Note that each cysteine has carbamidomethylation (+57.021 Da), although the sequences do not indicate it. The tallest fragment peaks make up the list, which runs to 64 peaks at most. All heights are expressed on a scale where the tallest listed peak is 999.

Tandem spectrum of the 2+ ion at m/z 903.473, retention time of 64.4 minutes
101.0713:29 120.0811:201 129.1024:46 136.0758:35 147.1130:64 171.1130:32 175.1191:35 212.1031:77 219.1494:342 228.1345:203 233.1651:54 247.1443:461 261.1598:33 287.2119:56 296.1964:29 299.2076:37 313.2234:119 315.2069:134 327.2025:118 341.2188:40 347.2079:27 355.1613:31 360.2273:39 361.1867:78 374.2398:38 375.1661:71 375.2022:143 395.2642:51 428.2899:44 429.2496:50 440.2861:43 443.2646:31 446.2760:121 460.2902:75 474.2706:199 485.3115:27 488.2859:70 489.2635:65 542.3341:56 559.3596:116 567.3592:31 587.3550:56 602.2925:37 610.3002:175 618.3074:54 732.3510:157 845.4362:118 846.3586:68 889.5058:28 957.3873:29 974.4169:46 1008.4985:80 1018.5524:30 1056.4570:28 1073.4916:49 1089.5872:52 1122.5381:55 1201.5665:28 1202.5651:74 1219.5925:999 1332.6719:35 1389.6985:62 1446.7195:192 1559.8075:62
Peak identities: [(147.1130, "y1 +K"), (374.2398, "y3 +QV"), (489.2635, "y4 +D"), (618.3074, "y5 +E"), (732.3510, "y6 +N"), (845.4362, "y7 +L"), (1008.4985, "y8 +Y"), (1122.5381, "y9 +N"), (1219.5925, "y10 +P"), (610.3002, "y10^2+"), (1332.6719, "y11 +L"), (1389.6985, "y12 +G"), (1446.7195, "y13 +G"), (1559.8075, "y14 +I"), (247.1443, "b2 +VF"), (360.2273, "b3 +I"), (474.2706, "b5 +GG"), (587.3550, "b6 +L"), (129.1024, "y1-H2O"), (1202.5651, "y10-NH3"), (219.1494, "a2"), (446.2760, "a5"), (559.3596, "a6"), (171.1130, "int(IG)"), (212.1031, "int(PN)"), (228.1345, "int(LN)"), (233.1651, "int(FI-CO)"), (261.1598, "int(FI)"), (341.2188, "int(IGGL)"), (375.1661, "int(PNY)"), (375.2022, "int(FIGG)"), (602.2925, "int(PNYLN)"), (101.0713, "imm(Q)"), (120.0811, "imm(F)"), (136.0758, "imm(Y)")]
Sequences that fit:
  VFIGGLPNYLNEDQVK [firm]
Theoretical neutral mass: 1804.9359 Da; Intensity explained: 75%; Backbone bonds with an ion: 13 of 15; Observed mass: 1804.931 Da

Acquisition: Proteins were proteolysed with trypsin. Measurements were performed with Q Exactive HF as the instrument.